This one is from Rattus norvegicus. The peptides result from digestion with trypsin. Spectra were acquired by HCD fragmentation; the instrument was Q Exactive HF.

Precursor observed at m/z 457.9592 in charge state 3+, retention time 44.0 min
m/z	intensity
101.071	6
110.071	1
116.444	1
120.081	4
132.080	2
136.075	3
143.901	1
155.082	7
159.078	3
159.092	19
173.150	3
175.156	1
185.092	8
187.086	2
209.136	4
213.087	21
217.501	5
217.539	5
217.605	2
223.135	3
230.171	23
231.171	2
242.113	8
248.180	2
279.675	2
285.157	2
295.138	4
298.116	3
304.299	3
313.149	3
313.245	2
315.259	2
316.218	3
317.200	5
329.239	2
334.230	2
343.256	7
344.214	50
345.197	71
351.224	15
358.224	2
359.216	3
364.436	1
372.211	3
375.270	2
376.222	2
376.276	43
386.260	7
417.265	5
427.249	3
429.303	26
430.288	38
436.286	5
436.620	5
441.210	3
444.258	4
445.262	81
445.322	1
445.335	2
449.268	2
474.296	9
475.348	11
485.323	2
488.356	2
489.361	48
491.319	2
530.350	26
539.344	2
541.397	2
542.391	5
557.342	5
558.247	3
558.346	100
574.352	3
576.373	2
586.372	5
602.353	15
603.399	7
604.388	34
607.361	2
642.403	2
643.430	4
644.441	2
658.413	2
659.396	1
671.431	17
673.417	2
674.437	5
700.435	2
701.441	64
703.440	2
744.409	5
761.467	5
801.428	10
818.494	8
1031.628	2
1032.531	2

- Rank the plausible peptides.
  (tmt)-SQLIPDLK(tmt) (0.99)

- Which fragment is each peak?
  558.346 b3, 445.262 b2, 701.441 y4, 489.361 y2, 376.276 y1, 604.388 y3, 530.350 a3, 230.171 cleaved tag, 213.087 int PD, 671.431 b4, 351.224 y4++, 185.092 int PD-CO, 101.071 imm. Q, 317.200 b1, 586.372 y3-H2O, 417.265 a2, 427.249 b2-H2O

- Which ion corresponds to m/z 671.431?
  What appears at m/z 671.431 is b4, namely the first 4 residues (SQLI), charge 1+.

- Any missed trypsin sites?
  Missed cleavages: none.

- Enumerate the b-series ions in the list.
  b1, b2, b3 and b4.

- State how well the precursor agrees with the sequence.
  The mass error is +1.4 ppm, as the calculated m/z is 457.9586.